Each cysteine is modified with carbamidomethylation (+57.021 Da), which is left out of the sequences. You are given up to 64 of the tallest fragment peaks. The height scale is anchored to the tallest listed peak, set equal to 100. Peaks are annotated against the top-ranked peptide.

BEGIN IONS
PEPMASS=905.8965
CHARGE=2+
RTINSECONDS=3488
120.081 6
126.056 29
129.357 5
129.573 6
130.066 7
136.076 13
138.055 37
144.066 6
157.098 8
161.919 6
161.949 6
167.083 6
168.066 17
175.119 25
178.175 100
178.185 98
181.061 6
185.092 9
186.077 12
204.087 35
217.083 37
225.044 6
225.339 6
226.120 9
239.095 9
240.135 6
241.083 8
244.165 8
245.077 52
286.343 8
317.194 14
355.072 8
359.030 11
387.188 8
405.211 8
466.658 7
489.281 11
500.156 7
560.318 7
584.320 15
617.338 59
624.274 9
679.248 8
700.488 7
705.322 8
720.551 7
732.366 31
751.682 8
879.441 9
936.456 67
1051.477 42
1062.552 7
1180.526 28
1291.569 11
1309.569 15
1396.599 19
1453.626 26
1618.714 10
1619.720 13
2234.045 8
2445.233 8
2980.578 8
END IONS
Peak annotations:
mz,ion
175.119,y1 +R
317.194,y3 +AA
489.281,y5 +TA
560.318,y6 +A
617.338,y7 +G
732.366,y8 +D
879.441,y9 +F
936.456,y10 +G
1051.477,y11 +D
1180.526,y12 +E
1309.569,y13 +E
1396.599,y14 +S
1453.626,y15 +G
245.077,b2 +DE
1291.569,y13-H2O
217.083,a2
387.188,internal ELGS
120.081,F immonium
ID: DELGSEEDGFDGATAAAR - 0.99
PTMs: none | Molecular formula: C73H111N21O33 | Monoisotopic mass: 1809.7653 Da | Bonds covered: 14 of 17 | Cleavage: one end was not made by the enzyme | Order taken from the database: D1-E2, T14-A15

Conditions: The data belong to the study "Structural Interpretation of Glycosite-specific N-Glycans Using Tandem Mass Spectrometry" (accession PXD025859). Experimental condition: organism: Mus musculus; material: brain; treatment: fucosidase. Enzyme: trypsin. The fragmentation method was HCD, and the measurements were made on Orbitrap Fusion Lumos.